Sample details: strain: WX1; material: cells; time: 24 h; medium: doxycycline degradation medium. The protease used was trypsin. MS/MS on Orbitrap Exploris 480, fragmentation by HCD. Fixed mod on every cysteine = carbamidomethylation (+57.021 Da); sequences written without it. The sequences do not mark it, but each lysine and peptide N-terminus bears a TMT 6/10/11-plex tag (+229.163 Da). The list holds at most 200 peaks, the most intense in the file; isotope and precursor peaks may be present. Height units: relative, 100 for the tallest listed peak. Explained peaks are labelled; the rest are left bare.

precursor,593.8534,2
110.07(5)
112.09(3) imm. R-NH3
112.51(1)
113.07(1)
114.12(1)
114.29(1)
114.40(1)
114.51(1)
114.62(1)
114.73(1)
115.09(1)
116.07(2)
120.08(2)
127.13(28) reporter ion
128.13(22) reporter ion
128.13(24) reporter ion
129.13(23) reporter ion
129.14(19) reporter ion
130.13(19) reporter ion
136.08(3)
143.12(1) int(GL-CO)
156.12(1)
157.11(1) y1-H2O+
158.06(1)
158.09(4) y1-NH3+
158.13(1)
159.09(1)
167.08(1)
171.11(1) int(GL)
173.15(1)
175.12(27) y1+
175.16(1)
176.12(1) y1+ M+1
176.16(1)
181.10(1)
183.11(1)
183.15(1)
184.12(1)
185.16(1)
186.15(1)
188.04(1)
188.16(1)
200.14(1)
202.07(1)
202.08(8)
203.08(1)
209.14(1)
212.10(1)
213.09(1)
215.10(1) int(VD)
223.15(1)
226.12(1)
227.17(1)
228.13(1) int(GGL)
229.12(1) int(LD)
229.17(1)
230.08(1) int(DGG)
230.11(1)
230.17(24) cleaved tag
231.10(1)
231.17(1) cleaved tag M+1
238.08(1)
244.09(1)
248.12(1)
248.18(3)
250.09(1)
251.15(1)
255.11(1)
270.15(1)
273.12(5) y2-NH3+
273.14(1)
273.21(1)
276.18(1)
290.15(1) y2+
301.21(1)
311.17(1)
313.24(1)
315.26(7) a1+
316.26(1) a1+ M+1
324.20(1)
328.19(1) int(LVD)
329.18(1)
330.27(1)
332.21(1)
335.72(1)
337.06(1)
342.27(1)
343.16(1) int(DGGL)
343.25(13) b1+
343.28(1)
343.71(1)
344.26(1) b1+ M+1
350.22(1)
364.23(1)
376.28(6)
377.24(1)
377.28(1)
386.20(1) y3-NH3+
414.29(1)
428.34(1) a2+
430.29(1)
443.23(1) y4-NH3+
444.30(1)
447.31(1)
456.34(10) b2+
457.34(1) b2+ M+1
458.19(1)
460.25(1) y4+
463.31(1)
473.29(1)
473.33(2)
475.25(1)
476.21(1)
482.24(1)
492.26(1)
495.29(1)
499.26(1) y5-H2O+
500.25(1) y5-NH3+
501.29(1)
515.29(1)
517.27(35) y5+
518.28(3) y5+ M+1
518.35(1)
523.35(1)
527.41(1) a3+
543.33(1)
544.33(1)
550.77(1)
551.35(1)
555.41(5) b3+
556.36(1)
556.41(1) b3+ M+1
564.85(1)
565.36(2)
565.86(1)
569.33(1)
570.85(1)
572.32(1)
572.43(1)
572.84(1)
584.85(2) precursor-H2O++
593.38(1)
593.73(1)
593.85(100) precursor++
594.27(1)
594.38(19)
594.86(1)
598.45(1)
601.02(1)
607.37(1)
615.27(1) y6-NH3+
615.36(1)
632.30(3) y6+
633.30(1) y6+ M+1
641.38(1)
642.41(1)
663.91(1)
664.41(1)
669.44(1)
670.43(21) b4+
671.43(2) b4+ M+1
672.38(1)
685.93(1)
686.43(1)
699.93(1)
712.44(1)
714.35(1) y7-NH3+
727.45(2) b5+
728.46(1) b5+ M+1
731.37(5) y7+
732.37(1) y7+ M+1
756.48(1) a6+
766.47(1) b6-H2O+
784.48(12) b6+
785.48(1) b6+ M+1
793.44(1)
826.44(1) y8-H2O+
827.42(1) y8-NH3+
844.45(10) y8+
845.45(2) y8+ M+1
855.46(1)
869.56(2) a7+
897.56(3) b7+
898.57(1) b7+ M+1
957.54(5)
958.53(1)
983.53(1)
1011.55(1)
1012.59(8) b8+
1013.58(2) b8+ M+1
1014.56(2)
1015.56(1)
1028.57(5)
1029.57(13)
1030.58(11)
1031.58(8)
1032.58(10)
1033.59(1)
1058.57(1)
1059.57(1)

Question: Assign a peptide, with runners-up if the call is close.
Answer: LLVDGGLDR 0.99

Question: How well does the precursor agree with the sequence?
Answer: The deviation from the calculated m/z of 593.8533 is +0.2 ppm.

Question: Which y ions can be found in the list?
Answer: y1, y2, y4, y5, y6, y7 and y8.